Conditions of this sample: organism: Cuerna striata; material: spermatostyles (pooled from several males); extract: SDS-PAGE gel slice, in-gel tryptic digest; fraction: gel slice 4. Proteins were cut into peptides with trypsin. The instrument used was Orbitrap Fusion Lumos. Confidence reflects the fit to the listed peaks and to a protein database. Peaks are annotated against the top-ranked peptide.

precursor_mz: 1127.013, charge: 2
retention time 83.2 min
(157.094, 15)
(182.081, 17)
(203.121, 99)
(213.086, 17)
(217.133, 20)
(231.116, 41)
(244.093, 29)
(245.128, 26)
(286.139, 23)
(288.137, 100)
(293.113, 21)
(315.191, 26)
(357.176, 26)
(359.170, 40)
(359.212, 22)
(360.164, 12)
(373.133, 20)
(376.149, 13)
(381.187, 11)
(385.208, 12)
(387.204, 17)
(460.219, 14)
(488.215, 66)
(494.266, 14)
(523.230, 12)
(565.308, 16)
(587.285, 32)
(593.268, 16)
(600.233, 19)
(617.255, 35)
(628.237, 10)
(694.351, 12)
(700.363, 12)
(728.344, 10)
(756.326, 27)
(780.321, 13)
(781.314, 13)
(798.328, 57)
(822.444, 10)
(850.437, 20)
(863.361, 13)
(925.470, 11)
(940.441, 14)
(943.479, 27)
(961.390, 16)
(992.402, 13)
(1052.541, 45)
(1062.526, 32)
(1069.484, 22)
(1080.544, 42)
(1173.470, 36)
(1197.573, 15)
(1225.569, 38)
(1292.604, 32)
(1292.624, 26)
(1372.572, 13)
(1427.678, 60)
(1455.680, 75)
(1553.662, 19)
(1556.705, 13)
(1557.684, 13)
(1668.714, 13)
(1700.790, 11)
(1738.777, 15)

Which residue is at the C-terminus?
Tyrosine (Y).

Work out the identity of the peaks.
182.081 -> y1, 798.328 -> y6, 961.390 -> y7, 1173.470 -> y9, 1553.662 -> y12, 231.116 -> b2, 288.137 -> b3, 387.204 -> b4, 587.285 -> b6, 700.363 -> b7, 943.479 -> b9, 1080.544 -> b10, 1292.624 -> b12, 1455.680 -> b13, 728.344 -> b13^2, 293.113 -> y2-18, 780.321 -> y6-18, 781.314 -> y6-17, 925.470 -> b9-18, 1062.526 -> b10-18, 203.121 -> a2, 359.212 -> a4, 213.086 -> int. PD, 217.133 -> int. PF-28, 244.093 -> int. NE, 245.128 -> int. PF, 286.139 -> int. GVE, 357.176 -> int. GVEA, 359.170 -> int. PFN, 373.133 -> int. NEE, 376.149 -> int. PDY, 381.187 -> int. KDH, 385.208 -> int. VGVE, 488.215 -> int. PFNE, 617.255 -> int. PFNEE

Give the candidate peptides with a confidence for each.
MVGVEAIKDHPDYPFNEEY
Assignment confidence: 99%

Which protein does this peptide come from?
NADP-dependent oxidoreductase domain-containing protein (g.15371, A0A1B6GJ45, Cuerna arida), residues 364 to 382.

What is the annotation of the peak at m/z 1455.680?
It is b13 at m/z 1455.680: the first 13 residues (MVGVEAIKDHPDY), charge 1+.